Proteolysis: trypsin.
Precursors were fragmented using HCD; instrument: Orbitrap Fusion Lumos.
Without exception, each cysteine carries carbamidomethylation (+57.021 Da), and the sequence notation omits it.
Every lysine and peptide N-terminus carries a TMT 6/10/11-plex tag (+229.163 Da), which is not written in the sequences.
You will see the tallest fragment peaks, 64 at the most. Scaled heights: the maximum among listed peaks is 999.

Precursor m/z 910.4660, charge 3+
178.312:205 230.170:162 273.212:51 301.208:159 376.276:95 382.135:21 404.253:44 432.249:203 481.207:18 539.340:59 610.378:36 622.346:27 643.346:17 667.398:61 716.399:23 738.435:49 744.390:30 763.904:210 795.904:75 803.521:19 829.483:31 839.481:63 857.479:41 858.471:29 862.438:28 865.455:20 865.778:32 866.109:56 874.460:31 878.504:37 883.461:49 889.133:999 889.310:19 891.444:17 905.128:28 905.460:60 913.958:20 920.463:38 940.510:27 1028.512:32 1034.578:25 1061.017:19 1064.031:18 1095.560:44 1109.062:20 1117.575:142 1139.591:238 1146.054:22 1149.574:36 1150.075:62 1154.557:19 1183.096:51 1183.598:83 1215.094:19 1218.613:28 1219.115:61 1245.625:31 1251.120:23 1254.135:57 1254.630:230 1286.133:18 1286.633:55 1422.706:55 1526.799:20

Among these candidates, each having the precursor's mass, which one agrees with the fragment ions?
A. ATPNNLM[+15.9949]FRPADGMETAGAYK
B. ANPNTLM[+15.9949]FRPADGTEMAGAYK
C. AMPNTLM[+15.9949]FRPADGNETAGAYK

AMPNTLM[+15.9949]FRPADGNETAGAYK, candidate C.

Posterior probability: 99%
Fragment matches:
230.170: whole tag
273.212: a1
301.208: b1
376.276: y1
404.253: a2
432.249: b2
539.340: y2
610.378: y3
643.346: b4
667.398: y4
716.399: a5
738.435: y5
744.390: b5
795.904: b12^2
829.483: a6
839.481: y6
857.479: b6
889.133: precursor-CH4SO^3
940.510: b7-CH4SO
1117.575: y19-CH4SO^2
1139.591: y9
1149.574: y19^2
1150.075: y19^2 M+1
1183.096: y20-CH4SO^2
1183.598: y20-CH4SO^2 M+1
1215.094: y20^2
1422.706: y12
1526.799: b12-CH4SO